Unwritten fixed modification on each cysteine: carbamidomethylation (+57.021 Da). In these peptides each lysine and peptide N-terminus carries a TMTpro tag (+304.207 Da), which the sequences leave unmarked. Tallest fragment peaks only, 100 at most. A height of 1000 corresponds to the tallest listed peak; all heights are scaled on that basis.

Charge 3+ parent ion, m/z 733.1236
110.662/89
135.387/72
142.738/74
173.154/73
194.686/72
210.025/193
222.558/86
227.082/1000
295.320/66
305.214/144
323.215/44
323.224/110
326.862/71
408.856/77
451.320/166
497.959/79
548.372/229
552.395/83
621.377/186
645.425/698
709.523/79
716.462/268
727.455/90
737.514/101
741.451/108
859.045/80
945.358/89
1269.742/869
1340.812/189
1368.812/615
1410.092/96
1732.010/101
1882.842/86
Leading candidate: KPFSSNVIAPPK - 99%
PTMs: only the fixed ones
Molecular formula: C84[13C]21H172N18[15N]6O25
Calculated monoisotopic mass: 2196.3452 Da
Bonds covered: 7 of 11
Protein: Cytoplasmic polyadenylation element binding protein 3 (Cpeb3, D4AD99)
Protein positions: 358-369
Neutral mass: 2196.349 Da
Residues whose order the peaks leave open: P2-N6
Interpreted peaks:
451.320  y1
548.372  y2
645.425  y3
323.215  y3++
716.462  y4
737.514  b1
1269.742  b6
1368.812  b7
741.451  b8++
709.523  a1
1340.812  a7
305.214  intact tag

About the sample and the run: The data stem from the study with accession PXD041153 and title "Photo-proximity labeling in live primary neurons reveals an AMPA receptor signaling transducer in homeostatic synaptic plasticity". organism=Rattus norvegicus. Conditions of this sample: material: primary neurons. Digestion enzyme: trypsin. Instrument used: Orbitrap Exploris 480. Where isotope peaks gave a fragment's charge, it was converted to its singly charged m/z.